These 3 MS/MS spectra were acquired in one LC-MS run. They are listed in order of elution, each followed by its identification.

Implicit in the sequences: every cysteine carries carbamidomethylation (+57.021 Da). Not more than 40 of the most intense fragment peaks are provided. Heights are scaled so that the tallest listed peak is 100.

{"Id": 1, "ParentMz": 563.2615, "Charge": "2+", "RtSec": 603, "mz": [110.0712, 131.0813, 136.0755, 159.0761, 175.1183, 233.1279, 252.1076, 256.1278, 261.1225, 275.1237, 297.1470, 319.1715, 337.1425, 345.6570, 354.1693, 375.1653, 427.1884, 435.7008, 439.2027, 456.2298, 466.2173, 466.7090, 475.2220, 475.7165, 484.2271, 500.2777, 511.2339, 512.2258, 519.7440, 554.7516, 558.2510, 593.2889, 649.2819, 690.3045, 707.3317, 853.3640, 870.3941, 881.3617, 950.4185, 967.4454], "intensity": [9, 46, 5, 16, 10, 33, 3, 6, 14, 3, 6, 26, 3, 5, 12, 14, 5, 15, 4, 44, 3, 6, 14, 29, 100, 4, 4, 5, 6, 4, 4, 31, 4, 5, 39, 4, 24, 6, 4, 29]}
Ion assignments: y1+ = 175.1183, y3+ = 319.1715, y4+ = 456.2298, y5+ = 593.2889, y5++ = 297.1470, y6+ = 707.3317, y6++ = 354.1693, y7+ = 870.3941, y7++ = 435.7008, y8+ = 967.4454, y8++ = 484.2271, y9++ = 519.7440, b2+ = 159.0761, b3+ = 256.1278, y4-NH3+ = 439.2027, y6-NH3+ = 690.3045, y6-NH3++ = 345.6570, y7-NH3+ = 853.3640, y7-NH3++ = 427.1884, y8-NH3+ = 950.4185, y8-H2O++ = 475.2220, y8-NH3++ = 475.7165, y9-NH3++ = 511.2339, a2+ = 131.0813, p-NH3++ = 554.7516, internal-PY-CO = 233.1279, internal-NH = 252.1076, internal-PY = 261.1225, internal-HH = 275.1237, internal-PYN = 375.1653, internal-PYNH = 512.2258, internal-PYNHH = 649.2819, Imm-H = 110.0712, Imm-Y = 136.0755
Top hit: SAPYNHHGSR
Chance of being right: 99%

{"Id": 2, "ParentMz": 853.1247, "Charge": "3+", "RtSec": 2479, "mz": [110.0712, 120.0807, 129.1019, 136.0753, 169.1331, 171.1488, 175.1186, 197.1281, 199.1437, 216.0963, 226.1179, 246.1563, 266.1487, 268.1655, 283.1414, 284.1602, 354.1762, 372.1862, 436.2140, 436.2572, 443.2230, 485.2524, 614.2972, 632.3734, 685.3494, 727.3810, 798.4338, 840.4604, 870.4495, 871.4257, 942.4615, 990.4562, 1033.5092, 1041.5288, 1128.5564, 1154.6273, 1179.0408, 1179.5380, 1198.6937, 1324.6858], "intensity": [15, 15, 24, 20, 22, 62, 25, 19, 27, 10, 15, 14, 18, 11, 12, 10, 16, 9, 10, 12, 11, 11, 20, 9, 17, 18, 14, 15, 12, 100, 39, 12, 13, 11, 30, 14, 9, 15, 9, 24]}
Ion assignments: y1+ = 175.1186, y2+ = 246.1563, y8+ = 871.4257, y8++ = 436.2140, y9+ = 942.4615, y10+ = 1041.5288, y11+ = 1128.5564, y13+ = 1324.6858, b5+ = 372.1862, b6+ = 443.2230, b8+ = 685.3494, b9+ = 798.4338, b4-H2O+ = 283.1414, b5-H2O+ = 354.1762, internal-PV-CO = 169.1331, internal-PV = 197.1281, internal-PQ = 226.1179, internal-PAP = 266.1487, internal-PLG = 268.1655, internal-PVS = 284.1602, internal-PLGPA = 436.2572
Top hit: AAASAALELPLGPAPVSVAPQAEAEAR
Chance of being right: 90%

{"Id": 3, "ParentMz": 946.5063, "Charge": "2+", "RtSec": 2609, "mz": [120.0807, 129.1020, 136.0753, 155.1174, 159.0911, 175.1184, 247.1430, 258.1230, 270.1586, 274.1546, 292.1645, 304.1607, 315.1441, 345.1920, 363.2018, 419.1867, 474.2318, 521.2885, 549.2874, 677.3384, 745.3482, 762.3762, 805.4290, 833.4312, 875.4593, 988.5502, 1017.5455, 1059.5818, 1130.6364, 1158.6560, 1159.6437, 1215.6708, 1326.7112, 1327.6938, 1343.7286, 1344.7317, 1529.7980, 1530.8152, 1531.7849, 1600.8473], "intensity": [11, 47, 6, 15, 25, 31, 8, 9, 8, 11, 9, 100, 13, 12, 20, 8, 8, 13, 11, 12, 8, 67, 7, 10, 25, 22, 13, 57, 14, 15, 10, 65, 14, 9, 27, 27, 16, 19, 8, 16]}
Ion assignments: y1+ = 175.1184, y2+ = 304.1607, y3+ = 419.1867, y6+ = 762.3762, y7+ = 875.4593, y8+ = 988.5502, y9+ = 1059.5818, y10+ = 1158.6560, y11+ = 1215.6708, y12+ = 1343.7286, y13+ = 1529.7980, y14+ = 1600.8473, b2+ = 292.1645, b3+ = 363.2018, b5+ = 677.3384, b7+ = 833.4312, b9+ = 1017.5455, b10+ = 1130.6364, y6-NH3+ = 745.3482, y9-H2O++ = 521.2885, y12-NH3+ = 1326.7112, b2-H2O+ = 274.1546, b3-H2O+ = 345.1920, a7+ = 805.4290, internal-FV = 247.1430, internal-AW = 258.1230, internal-WQ = 315.1441, Imm-F = 120.0807, Imm-Y = 136.0753, Imm-W = 159.0911, y12+ isotope = 1344.7317
Top hit: KYAWQGVALLPFVDER
Chance of being right: 99%

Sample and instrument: Sampled organism(s): Homo sapiens. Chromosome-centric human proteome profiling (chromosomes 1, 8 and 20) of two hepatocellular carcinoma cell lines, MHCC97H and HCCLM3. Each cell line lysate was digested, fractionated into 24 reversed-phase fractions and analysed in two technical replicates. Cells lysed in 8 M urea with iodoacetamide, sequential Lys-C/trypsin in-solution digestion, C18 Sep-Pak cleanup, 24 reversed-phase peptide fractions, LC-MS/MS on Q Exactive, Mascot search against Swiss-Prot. Experimental condition: run type: fraction series; strain: MHCC97H; material: cells; health: hepatocellular carcinoma; method: Q Exactive, data-dependent LC-MS/MS. The peptide ions were fragmented by HCD.